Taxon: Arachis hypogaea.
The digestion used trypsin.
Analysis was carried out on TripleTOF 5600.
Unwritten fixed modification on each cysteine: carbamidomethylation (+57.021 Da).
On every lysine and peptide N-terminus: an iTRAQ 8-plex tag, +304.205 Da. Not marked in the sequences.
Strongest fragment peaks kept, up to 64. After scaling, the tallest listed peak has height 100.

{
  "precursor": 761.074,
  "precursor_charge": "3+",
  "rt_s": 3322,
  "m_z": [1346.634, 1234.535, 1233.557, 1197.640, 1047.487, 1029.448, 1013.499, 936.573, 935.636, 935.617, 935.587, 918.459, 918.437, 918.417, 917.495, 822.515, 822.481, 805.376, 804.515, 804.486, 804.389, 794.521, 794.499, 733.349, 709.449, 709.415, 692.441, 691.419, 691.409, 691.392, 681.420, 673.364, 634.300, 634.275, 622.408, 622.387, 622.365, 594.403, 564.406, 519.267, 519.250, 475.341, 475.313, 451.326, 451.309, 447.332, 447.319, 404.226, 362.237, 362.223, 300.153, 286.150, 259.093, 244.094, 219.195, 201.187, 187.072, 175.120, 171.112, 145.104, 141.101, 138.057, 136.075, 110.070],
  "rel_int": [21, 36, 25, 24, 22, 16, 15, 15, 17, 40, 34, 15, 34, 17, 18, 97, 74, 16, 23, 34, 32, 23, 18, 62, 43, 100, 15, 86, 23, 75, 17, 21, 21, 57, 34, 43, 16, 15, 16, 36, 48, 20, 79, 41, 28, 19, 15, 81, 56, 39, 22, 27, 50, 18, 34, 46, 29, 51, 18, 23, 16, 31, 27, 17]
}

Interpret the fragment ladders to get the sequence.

Neutral mass 2280.200 Da (precursor m/z 761.074, 3+).

The y series goes from the C-terminus, and its starting value is water plus a proton (19.018):
y1 175.120: +156.102 = R
y3 404.226: +229.106 = a gap (could be Q + T, in either order)
y4 519.250: +115.024 = D
y5 634.275: +115.025 = D
y6 733.349: +99.074 = V
y7 804.389: +71.040 = A
y8 918.437: +114.048 = N
y9 1047.487: +129.050 = E
y 1233.557: +186.070 = a gap (could be W, or A + D, or E + G, in either order)
y 1346.634: +113.077 = L/I
MH+ exceeds the last y ion by 934.57, corresponding to residues left unassigned

Starting from a proton (1.007), the b series reads from the N-terminus:
b1 362.237: +361.230 = G with the terminal +304.21
b2 475.313: +113.076 = L/I
b3 622.387: +147.074 = F
b4 709.415: +87.028 = S
b5 822.515: +113.100 = L/I
b6 935.587: +113.072 = L/I

The steps fix GLFSLLL[186.070 Da]ENAVDD[229.106 Da]R, where a mass stands for residues that they leave open. Read L as L or I.

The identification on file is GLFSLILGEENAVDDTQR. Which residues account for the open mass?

186.070: GE, 186.064 by calculation
229.106: TQ, 229.106 by calculation
The peptide's calculated mass is 2280.190 Da.

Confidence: very high, 99%
Fragment annotation: int(LG) (171.112); y1 (175.120); int(GE) (187.072); int(EN) (244.094); int(EE) (259.093); y2-NH3 (286.150); b1 (362.237); y3 (404.226); a2 (447.319); b2 (475.313); y4 (519.250); a3 (594.403); b3 (622.387); y5 (634.275); b4-H2O (691.409); b4 (709.415); y6 (733.349); y7 (804.389); b5-H2O (804.486); b5 (822.515); y8 (918.437); b6 (935.587); y9-H2O (1029.448); y9 (1047.487); y11 (1233.557); y12 (1346.634)